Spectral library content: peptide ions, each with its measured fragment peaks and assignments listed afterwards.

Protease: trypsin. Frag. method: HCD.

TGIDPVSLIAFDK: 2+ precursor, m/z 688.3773
101.071	10	?
120.081	17	imm F
129.102	17	y1-H2O
130.087	8	y1-NH3
131.082	18	a2
136.076	7	?
138.091	14	?
143.118	26	GI-CO internal
147.113	21	y1
157.061	7	?
159.076	44	b2
169.134	25	PV-CO internal
171.113	13	GI internal
197.128	16	PV internal
201.123	17	SL internal
203.067	9	?
213.088	8	DP internal
227.139	7	?
229.118	18	ID internal
254.151	8	b3-H2O
262.139	20	y2
266.150	9	PVS-H2O internal
268.203	8	?
272.160	30	b3
284.159	15	PVS internal
286.139	15	GID internal
296.198	7	?
300.174	6	?
312.156	6	DPV internal
369.180	7	b4-H2O
369.250	8	?
379.233	9	?
385.247	6	SLIA internal
387.187	67	b4
397.249	13	?
409.209	16	y3
424.257	9	?
480.244	36	y4
494.264	8	?
495.287	28	y9++
499.327	10	?
551.294	25	?
552.799	11	y10++
593.329	17	y5
625.355	8	?
650.361	13	?
657.394	8	?
679.369	8	prec-H2O++
706.417	10	y6
747.353	6	?
763.447	10	?
786.436	12	?
793.446	43	y7
865.951	7	?
866.449	9	?
874.464	7	?
891.505	8	?
892.511	15	y8
933.454	7	?
989.567	100	y9
991.583	9	?
1075.638	7	?
1104.595	61	y10
1120.115	8	?
Assignment confidence: 0.99

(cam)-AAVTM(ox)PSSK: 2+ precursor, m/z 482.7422
70.066	32	imm P
72.081	52	imm V
74.061	17	imm T
84.045	16	?
84.081	39	imm K-NH3
86.097	7	?
92.681	6	?
101.071	100	a1
102.055	22	?
107.049	9	?
110.071	32	?
112.087	5	?
115.087	9	?
120.081	5	?
127.087	11	?
129.102	17	y1-H2O
130.086	5	y1-NH3
131.081	5	?
136.076	24	?
138.091	18	?
143.081	8	?
143.118	6	?
147.113	6	y1
155.081	14	?
159.076	5	?
172.108	94	a2
175.119	7	?
181.096	21	?
183.113	6	?
195.088	5	?
200.103	57	b2
209.103	21	?
213.639	14	?
260.630	5	?
299.171	5	b3
308.171	11	?
312.192	7	?
329.217	7	?
361.050	22	?
374.536	13	?
374.869	13	?
391.210	14	?
400.218	6	b4
409.218	9	?
418.229	35	y4
426.271	24	?
475.251	16	?
501.262	5	y5-CH4SO
513.305	8	?
538.261	18	?
557.645	11	?
565.267	6	y5
584.338	5	?
602.317	9	y6-CH4SO
609.297	11	?
610.656	7	?
610.989	7	?
611.319	6	?
666.314	25	y6
701.384	17	y7-CH4SO
723.331	7	?
765.380	37	y7
772.419	7	y8-CH4SO
836.412	7	y8
Assignment confidence: 0.85

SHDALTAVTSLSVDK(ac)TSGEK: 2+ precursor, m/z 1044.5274
147.113	5	y1
195.088	5	?
197.104	11	a2
207.088	5	b2-H2O
208.072	14	?
225.098	90	b2
253.094	9	HD internal
272.160	5	K(ac)T internal
286.140	6	DK(ac) internal
322.115	20	b3-H2O
324.130	6	HDA internal
333.178	10	y3
340.125	88	b3
352.125	31	?
383.169	8	a4
393.152	5	b4-H2O
411.163	100	b4
420.209	29	y4
454.226	5	?
472.240	6	SVDK(ac) internal
496.252	20	a5
506.236	8	b5-H2O
521.258	32	y5
524.247	65	b5
565.235	7	?
589.273	5	?
607.284	29	b6-H2O
625.294	34	b6
650.324	5	?
660.298	5	?
668.333	5	a7
673.358	5	y6-H2O
678.321	43	b7-H2O
682.320	5	?
691.363	43	y6
696.332	47	b7
767.406	6	a8
777.388	12	b8-H2O
795.400	62	b8
806.391	35	y7
878.441	8	b17++
896.449	21	b9
905.457	16	y8
965.467	8	b10-H2O
983.480	6	b10
992.491	52	y9
1035.523	21	prec-H2O++
1036.022	30	prec-NH3++
1078.552	13	b11-H2O
1096.564	10	b11
1105.575	20	y10
1192.607	38	y11
1264.659	7	b13-H2O
1275.645	6	y12-H2O
1293.655	84	y12
1392.724	42	y13
1397.694	6	b14
1454.860	40	?
1463.758	45	y14
1546.802	5	y15-H2O
1564.810	56	y15
1677.898	17	y16
1748.938	11	y17
1863.951	16	y18
Assignment confidence: 0.90

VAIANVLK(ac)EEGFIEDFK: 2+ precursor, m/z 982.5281
138.091	62	?
141.102	8	?
143.118	37	a2
147.112	16	y1
158.081	9	?
169.097	16	?
171.113	23	b2
175.120	11	?
185.128	11	AI internal
186.087	15	AN internal
201.123	10	?
228.134	10	?
229.118	8	?
239.175	12	?
240.134	16	?
263.140	29	?
284.196	34	b3
285.156	13	ANV internal
294.181	34	y2
299.171	9	IAN internal
334.178	14	?
339.165	9	?
352.188	50	?
355.231	10	b4
356.196	12	?
358.162	8	IED internal
369.174	8	?
391.197	8	y3-H2O
409.209	29	y3
424.256	27	?
442.293	8	?
452.248	15	b5-NH3
469.275	13	b5
497.307	10	NVLK(ac) internal
523.327	14	?
538.252	42	y4
551.319	13	b6-NH3
568.343	35	b6
651.334	31	y5
700.364	8	?
708.367	8	?
717.373	9	?
798.397	14	y6
819.441	12	?
819.913	9	?
855.422	37	y7
858.426	11	?
864.440	10	?
885.362	9	?
959.569	15	?
984.481	32	?
985.498	14	?
1000.027	11	?
1001.509	11	?
1090.986	8	?
1113.504	52	y9
1144.597	11	?
1177.594	13	?
1192.621	12	?
1283.611	60	y10
1396.710	100	y11
1495.785	13	y12
1609.809	25	y13
1610.835	25	?
Assignment confidence: 0.90

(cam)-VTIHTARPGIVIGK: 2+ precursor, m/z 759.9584
110.071	27	imm H
118.032	15	?
129.102	100	a1
130.086	16	y1-NH3
136.076	24	?
138.091	17	?
147.112	30	y1
157.133	25	?
175.119	8	?
185.128	29	?
186.124	9	y2-H2O
204.134	42	y2
213.123	13	?
230.150	16	a2
235.144	21	?
240.134	55	b2-H2O
249.097	14	?
258.144	22	b2
263.138	14	?
305.182	9	?
317.218	22	y3
353.217	21	b3-H2O
443.737	9	?
499.780	10	?
500.775	11	?
508.292	10	b4
518.770	9	?
527.768	14	?
549.310	8	?
549.812	11	?
552.321	11	b10++
574.847	22	y11++
601.850	20	b11++
606.855	8	?
618.346	9	?
631.391	12	y12++
635.327	14	?
637.330	15	?
658.397	16	b12++
669.304	14	?
681.912	10	y13++
683.448	11	y7
694.894	20	?
695.906	11	?
731.387	19	?
740.894	12	?
741.394	22	?
749.927	20	?
750.425	27	?
750.947	25	prec-H2O++
774.397	28	?
802.431	13	?
836.473	14	b7
903.492	18	?
910.585	14	y9
1011.634	33	y10
1036.529	16	?
1060.510	8	?
1148.690	47	y11
1174.687	11	?
1202.697	12	b11
1244.631	53	?
1261.774	21	y12
1362.811	15	y13
Assignment confidence: 0.85